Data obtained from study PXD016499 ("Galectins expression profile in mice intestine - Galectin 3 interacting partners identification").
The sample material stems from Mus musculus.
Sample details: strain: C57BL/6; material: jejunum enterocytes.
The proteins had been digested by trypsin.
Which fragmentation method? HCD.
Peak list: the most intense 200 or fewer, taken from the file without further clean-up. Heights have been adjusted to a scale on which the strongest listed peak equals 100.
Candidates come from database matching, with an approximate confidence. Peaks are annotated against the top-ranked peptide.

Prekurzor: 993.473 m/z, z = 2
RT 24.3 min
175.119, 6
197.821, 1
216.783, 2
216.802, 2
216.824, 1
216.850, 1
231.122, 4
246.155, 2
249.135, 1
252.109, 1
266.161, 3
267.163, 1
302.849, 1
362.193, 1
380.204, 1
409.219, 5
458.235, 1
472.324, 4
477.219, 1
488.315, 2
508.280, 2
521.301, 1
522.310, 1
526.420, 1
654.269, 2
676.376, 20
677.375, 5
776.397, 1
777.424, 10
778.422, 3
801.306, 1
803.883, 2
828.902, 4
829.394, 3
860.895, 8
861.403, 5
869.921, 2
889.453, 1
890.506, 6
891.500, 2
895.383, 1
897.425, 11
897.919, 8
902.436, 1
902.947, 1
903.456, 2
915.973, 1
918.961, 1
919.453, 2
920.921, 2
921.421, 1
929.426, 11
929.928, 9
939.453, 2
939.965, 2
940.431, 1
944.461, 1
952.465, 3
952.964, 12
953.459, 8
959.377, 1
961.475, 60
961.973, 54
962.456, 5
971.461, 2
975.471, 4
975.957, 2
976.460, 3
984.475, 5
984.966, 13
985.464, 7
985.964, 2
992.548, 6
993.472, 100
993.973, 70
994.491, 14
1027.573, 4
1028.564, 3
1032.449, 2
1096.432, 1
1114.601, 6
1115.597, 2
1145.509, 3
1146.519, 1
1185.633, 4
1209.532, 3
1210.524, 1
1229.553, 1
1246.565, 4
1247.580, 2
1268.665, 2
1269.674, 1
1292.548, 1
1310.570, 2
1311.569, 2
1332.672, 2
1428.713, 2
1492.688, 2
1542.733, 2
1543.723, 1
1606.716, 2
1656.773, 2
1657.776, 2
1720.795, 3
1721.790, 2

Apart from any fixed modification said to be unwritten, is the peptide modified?
Yes, the peptide bears carbamidomethylation on C5 and oxidation on M6.

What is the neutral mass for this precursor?
Applying (m/z − 1.00728) × 2 yields 1984.931 Da.

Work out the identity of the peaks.
y1 at 175.119, y2 at 246.155, y3 at 409.219, y4 at 508.280, y6 at 676.376, y7 at 777.424, y8 at 890.506, y9 at 1027.573, y10 at 1114.601, y11 at 1185.633, y12 at 1332.672, y13 at 1492.688, y14^2 at 803.883, y15 at 1720.795, y15^2 at 860.895, y16^2 at 929.426, b2 at 266.161, b3 at 380.204, b5 at 654.269, b6 at 801.306, b8 at 959.377, b9 at 1096.432, b10 at 1209.532, b11 at 1310.570, y12-CH4SO at 1268.665, y15-CH4SO^2 at 828.902, y16-NH3^2 at 920.921, b2-NH3 at 249.135, b3-H2O at 362.193, b4-NH3 at 477.219, b8-CH4SO at 895.383, b11-CH4SO at 1246.565, b11-H2O at 1292.548, b16-H2O^2 at 897.425, p-CH4SO^2 at 961.475, p-H2O^2 at 984.475, p-NH3^2 at 984.966, p^2 at 993.472, internal-HN at 252.109, b2 13C at 267.163, y6 13C at 677.375, y7 13C at 778.422, y15^2 13C at 861.403, b16-H2O^2 13C at 897.919, y16-NH3^2 13C at 921.421, y16^2 13C at 929.928, p-CH4SO^2 13C at 961.973, p-NH3^2 13C at 985.464, p-NH3^2 13C2 at 985.964, p^2 13C at 993.973, y10 13C at 1115.597, y12-CH4SO 13C at 1269.674, b11 13C at 1311.569, y15 13C at 1721.790

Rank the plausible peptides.
KHNNC(cam)M(ox)ASHLTPAVYAR
P(correct): 0.99